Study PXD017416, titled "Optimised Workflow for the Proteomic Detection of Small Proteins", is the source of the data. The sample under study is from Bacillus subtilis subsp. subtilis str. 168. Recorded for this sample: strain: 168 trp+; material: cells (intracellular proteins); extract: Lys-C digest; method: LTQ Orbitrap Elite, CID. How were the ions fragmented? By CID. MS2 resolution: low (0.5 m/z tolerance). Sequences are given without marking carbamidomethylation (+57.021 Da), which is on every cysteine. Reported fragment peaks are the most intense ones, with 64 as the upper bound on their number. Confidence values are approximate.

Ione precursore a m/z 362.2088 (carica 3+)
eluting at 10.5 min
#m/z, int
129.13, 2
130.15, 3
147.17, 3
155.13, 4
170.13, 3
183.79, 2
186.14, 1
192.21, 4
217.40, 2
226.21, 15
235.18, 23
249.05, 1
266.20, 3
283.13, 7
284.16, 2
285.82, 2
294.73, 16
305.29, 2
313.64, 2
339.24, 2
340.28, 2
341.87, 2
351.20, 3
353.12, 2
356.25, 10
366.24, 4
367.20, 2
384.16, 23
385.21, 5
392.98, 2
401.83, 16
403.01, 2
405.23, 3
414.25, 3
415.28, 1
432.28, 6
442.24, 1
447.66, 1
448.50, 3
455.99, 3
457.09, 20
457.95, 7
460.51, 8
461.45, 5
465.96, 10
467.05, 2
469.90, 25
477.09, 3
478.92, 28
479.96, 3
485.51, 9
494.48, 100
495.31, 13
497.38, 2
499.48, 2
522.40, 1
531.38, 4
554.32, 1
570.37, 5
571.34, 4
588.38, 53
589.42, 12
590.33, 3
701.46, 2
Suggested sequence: PGQTIGVREK
Match probability: 99%
Modified residues: none | Monoisotopic mass: 1083.6037 Da | Precursor error: +0.8 ppm | Matched intensity: 62% | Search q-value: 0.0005 | Protein match: Small ribosomal subunit protein uS4 (rpsD, P21466) | Protein positions: 135-144 | Species: Bacillus subtilis | Observed mass: 1083.605 Da
Peaks accounted for: y1 at 147.17; y3 at 432.28; y4 at 531.38; y5 at 588.38; y5^2 at 294.73; y6 at 701.46; y6^2 at 351.20; y7^2 at 401.83; y8^2 at 465.96; y9^2 at 494.48; b2 at 155.13; b3 at 283.13; b4 at 384.16; b5 at 497.38; b6 at 554.32; b8^2 at 405.23; b9^2 at 469.90; y1-H2O at 129.13; y1-NH3 at 130.15; y3-H2O at 414.25; y5-H2O at 570.37; y9-H2O^2 at 485.51; b4-H2O at 366.24; b4 isotope at 385.21; y5 isotope at 589.42